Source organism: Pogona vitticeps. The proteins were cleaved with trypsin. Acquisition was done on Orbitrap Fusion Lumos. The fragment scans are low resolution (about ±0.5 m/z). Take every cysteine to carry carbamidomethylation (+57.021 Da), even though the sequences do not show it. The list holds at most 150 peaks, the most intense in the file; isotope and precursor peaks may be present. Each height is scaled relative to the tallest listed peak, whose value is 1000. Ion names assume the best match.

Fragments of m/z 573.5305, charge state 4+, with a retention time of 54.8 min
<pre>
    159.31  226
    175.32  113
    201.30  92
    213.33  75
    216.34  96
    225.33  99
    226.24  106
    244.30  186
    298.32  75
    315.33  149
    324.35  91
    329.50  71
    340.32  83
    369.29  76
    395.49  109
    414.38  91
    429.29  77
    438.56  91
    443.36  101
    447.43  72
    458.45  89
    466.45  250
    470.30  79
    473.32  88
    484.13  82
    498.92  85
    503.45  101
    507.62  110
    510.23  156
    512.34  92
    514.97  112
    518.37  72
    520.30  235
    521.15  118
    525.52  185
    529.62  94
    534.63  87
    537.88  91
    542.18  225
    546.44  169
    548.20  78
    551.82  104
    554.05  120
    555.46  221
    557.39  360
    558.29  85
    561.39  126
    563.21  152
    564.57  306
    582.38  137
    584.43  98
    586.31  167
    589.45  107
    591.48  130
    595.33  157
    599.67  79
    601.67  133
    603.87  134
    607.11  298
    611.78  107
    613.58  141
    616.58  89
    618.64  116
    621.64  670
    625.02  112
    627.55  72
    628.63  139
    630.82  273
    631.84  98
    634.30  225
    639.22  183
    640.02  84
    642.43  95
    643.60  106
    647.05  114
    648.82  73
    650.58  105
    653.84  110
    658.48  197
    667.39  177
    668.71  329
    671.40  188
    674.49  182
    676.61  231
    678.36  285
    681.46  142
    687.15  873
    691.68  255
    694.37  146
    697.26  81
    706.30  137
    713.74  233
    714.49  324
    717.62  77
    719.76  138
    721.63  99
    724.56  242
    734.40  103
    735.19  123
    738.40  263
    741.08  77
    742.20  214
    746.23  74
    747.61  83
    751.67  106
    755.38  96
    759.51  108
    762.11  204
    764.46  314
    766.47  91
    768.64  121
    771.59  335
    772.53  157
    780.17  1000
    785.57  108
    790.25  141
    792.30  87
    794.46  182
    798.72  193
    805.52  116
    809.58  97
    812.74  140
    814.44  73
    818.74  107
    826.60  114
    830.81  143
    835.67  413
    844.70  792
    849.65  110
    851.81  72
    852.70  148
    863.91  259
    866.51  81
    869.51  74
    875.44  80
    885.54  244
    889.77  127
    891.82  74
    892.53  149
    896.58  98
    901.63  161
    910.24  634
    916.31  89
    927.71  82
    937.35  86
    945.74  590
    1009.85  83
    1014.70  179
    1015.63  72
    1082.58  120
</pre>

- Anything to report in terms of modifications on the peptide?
  None.

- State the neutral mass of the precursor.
  The expression (m/z − 1.00728) × 4 evaluates to 2290.093 Da.

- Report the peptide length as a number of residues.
  Peptide length = 19 residues.

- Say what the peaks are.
  473.32	b5
564.57	y9(2+)
621.64	y10(2+)
658.48	y5
687.15	y11(2+)
780.17	y12(2+)
844.70	y13(2+)
885.54	y7
910.24	y14(2+)
945.74	y15(2+)

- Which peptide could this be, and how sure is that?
  SANEAMEWMNNKLNLQNKR
Probability correct: 0.99

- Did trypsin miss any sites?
  2, C-terminal to K12 and K18.

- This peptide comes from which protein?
  Heat shock 70 kDa protein 4 (HSPA4, A0A6J0UM87), residues 749 to 767.

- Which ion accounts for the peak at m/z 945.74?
  m/z 945.74 = y15(2+); the last 15 residues (AMEWMNNKLNLQNKR), charge 2+.